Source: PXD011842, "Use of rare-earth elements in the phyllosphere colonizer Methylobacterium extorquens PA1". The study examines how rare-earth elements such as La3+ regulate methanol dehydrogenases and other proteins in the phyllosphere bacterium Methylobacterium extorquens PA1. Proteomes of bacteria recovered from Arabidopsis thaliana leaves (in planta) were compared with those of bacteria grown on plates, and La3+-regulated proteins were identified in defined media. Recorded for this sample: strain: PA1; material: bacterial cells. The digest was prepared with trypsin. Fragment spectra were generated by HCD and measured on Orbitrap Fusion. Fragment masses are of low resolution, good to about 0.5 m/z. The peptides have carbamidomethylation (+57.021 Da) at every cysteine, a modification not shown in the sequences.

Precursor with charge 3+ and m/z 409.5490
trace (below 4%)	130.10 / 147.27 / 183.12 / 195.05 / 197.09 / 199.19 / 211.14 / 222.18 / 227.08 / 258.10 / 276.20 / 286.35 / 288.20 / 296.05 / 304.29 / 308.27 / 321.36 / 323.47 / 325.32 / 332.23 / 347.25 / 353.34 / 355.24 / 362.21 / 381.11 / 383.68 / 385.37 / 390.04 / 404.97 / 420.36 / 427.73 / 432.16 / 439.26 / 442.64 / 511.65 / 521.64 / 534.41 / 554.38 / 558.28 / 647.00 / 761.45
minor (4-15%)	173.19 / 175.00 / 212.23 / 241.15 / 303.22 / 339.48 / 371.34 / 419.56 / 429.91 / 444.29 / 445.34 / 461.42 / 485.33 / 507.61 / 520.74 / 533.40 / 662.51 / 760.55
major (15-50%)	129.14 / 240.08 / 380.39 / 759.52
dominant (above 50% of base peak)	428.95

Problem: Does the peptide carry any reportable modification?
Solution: Negative.

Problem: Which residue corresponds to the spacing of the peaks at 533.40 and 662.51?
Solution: The difference is 129.11, which corresponds to glutamate (E), residue mass 129.04.

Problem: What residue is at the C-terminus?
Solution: Arginine, i.e. R.

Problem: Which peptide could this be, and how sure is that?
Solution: EQLPPETEKR
Assignment confidence: confident

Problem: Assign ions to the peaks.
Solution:
y1 175.00
b2-H2O 240.08
b2 258.10
y2 303.22
y6²⁺ 380.39
y7²⁺ 428.95
y4 533.40
y4+i 534.41
y5 662.51
y6 759.52

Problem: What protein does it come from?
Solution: PrkA family serine protein kinase (BK022_07615, A0A1S1P685), residues 463 to 472.

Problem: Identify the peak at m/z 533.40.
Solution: mz=533.40; ion=y4; description=the last 4 residues (TEKR), charge 1+

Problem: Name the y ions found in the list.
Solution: y1, y2, y4, y5, y6 and y7.